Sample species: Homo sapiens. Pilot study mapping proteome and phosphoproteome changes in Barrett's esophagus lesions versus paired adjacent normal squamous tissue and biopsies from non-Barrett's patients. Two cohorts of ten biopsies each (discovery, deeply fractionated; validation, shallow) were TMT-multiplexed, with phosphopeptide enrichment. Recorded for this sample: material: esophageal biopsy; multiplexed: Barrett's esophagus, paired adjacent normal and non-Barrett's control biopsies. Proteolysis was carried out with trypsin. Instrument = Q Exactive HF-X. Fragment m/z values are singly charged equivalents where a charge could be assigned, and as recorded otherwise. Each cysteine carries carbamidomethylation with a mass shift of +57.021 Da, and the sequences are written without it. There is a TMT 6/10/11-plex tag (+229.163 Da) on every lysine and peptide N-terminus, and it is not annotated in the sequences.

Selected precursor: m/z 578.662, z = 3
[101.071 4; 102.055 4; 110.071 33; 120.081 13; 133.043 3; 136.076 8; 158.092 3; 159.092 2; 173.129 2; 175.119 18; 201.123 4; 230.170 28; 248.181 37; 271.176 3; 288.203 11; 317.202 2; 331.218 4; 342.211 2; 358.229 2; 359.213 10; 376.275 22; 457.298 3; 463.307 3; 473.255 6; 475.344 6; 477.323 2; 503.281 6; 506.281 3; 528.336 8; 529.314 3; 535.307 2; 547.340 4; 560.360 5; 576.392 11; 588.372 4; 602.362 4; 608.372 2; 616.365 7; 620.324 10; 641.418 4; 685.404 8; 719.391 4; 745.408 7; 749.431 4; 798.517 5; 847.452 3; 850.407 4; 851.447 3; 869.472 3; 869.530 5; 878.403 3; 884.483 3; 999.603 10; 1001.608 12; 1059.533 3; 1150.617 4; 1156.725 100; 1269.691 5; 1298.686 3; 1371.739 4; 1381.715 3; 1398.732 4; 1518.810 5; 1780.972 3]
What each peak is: 376.275 is y1 +K; 475.344 is y2 +V; 576.392 is y3 +T; 317.202 is b1 +S; 503.281 is b2 +W; 616.365 is b3 +I; 745.408 is b4 +E; 1059.533 is b7 +QEG; 358.229 is y5-17^2; 588.372 is a3; 101.071 is Q immonium; 102.055 is E immonium; 159.092 is W immonium; 230.170 is whole tag
Assignment: SWIEQEGVTVK, probability 0.85; something unlisted, probability 0.15
Monoisotopic mass: 1732.9765 Da
Share of listed intensity explained: 21%
Protein match: Annexin A8 (ANXA8, P13928)
Location: 6-16
Protein's organism: Homo sapiens
Order not fixed by the main ion series: Q5-G7